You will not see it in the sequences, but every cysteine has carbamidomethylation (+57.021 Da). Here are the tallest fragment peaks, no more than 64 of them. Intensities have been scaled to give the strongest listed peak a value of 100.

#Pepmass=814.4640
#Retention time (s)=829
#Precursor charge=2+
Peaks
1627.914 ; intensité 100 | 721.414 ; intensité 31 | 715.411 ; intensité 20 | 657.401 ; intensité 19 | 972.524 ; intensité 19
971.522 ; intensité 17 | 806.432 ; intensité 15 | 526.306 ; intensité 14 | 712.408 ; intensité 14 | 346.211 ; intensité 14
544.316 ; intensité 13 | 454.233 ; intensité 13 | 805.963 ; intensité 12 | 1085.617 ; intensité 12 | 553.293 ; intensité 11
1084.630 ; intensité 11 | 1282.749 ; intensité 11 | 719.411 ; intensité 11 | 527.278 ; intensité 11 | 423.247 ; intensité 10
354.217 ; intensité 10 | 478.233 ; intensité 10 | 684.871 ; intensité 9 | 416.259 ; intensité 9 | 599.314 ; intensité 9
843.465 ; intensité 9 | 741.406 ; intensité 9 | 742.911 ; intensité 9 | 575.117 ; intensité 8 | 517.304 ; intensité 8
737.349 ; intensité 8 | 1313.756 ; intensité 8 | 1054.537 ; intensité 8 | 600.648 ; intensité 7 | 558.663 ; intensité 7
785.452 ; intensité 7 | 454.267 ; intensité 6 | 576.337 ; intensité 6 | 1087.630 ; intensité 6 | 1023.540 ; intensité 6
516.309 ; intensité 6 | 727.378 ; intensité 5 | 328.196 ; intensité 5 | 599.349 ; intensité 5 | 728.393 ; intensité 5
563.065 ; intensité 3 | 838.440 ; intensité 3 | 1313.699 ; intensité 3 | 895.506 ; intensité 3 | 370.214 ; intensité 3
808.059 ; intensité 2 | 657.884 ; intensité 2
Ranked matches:
- SVKTQIQQQQLQAK (prob. 99%)
Elemental formula: C69H122N22O23 | Calculated mass: 1626.9053 Da | Explained intensity: 56% | From protein: Uncharacterized protein (CHLRE_05g247950v5, A8I5S5) | Residues: 112-125 | Species: Chlamydomonas reinhardtii
Identified fragments: {"prec": 1627.914, "y12++": 721.414, "y6": 715.411, "b6": 657.401, "y8 M+1": 972.524, "y8": 971.522, "b5-H2O": 526.306, "y12-H2O++": 712.408, "y3": 346.211, "b5": 544.316, "y9": 1084.630, "b5-NH3": 527.278, "y7": 843.465, "b13++": 741.406, "b7": 785.452, "b9-H2O": 1023.540, "y3-H2O": 328.196, "y11": 1313.699, "b8-H2O": 895.506}

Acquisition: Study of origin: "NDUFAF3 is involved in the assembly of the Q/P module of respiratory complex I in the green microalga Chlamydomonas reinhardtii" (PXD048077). The origin of the sample is Chlamydomonas reinhardtii. The study asks how mitochondrial complex I, including the ferredoxin bridge and carbonic anhydrase domain, is assembled in Chlamydomonas reinhardtii, focusing on the assembly factor NDUFAF3. Mitochondria from a strain with C-terminally 3xFLAG-tagged NDUFAF3 were used for anti-FLAG immunoprecipitations, compared with wild-type mitochondria. Protein G immunoprecipitations with or without TYKY antibodies were also run, and interacting proteins were identified by mass spectrometry. Purified mitochondria lysed in DDM/Triton buffer; FLAG or Protein G (anti-TYKY) immunoprecipitation; eluates reduced, alkylated, trypsin digested; nanoElute 2 on Aurora C18 column, 70 min gradient, TIMS-TOF Pro 2, DDA. Conditions of this sample: material: purified mitochondria; extract: immunoprecipitation eluate. Enzyme used for proteolysis: trypsin. Measured on Q Exactive.